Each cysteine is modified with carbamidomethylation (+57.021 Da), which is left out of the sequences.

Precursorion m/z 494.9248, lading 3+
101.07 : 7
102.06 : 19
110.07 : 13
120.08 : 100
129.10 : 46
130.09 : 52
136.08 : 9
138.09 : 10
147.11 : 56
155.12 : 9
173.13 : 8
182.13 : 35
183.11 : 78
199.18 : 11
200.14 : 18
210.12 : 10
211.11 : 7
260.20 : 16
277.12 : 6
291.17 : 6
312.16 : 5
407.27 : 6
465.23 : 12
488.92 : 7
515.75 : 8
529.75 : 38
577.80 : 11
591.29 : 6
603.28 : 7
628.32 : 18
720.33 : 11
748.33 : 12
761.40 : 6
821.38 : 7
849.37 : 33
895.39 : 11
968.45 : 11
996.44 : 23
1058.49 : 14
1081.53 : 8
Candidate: QVTGRFEEEFIK
Certainty: highly likely
PTMs: none; Monoisotopic mass: 1481.7514 Da; Explained intensity: 59%; Protein: Sorting nexin-9 (Snx9, Q91VH2); Position in protein: 314-325; Neutral mass: 1481.753 Da
Ions assigned:
a(1) 101.07
imm. E 102.06
imm. F 120.08
y(1)-H2O 129.10
y(1)-NH3 130.09
y(1) 147.11
a(2) 200.14
b(2)-H2O 210.12
b(2)-NH3 211.11
y(2) 260.20
internal-FE 277.12
b(3)-NH3 312.16
y(3) 407.27
b(8)-H2O++ 465.23
precursor-H2O+++ 488.92
b(9)-H2O++ 529.75
y(9)++ 577.80
b(10)-H2O++ 603.28
y(10)++ 628.32
b(9)-H2O 1058.49

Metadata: The sample originates from Mus musculus. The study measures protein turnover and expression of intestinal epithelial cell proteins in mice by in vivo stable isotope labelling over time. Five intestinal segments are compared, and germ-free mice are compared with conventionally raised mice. Experimental condition: fraction: SAX fraction pH 3. enzyme=trypsin. Fragmentation technique: HCD.